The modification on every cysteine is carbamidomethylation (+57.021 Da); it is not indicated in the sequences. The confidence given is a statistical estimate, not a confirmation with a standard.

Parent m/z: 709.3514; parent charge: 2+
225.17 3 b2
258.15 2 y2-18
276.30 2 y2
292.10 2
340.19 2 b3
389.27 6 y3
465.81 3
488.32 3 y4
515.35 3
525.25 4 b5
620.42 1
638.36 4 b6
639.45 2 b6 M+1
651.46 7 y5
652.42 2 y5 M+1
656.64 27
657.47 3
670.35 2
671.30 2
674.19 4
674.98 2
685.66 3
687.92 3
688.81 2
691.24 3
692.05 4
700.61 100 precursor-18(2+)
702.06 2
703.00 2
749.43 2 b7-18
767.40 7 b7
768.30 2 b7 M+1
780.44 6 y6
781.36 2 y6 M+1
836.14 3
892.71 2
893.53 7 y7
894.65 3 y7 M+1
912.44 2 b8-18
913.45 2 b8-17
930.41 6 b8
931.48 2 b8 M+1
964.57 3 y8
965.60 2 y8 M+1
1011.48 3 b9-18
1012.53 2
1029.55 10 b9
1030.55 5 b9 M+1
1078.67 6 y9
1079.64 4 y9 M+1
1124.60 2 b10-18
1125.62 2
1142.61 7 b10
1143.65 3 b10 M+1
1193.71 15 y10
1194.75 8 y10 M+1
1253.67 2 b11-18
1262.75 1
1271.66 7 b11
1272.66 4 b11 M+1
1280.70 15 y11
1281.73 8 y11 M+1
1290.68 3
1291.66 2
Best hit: HSDNAIEYVLEK
Certainty: almost certain, 99%
Mass error: -0.2 ppm; Share of listed intensity explained: 77%; Bond coverage: 11 of 11; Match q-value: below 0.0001; Organism: Eubacterium limosum; Observed mass: 1416.688 Da; Residues the ladder does not order: none

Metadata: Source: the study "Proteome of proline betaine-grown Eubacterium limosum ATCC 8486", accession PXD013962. Source species: Eubacterium limosum. The sample: strain: ATCC 8486; material: cells; medium: defined medium with 50 mM proline betaine; treatment: growth substrate proline betaine. Protease: trypsin. For these measurements the instrument was Orbitrap Fusion. Fragment m/z values are accurate only to about 0.5.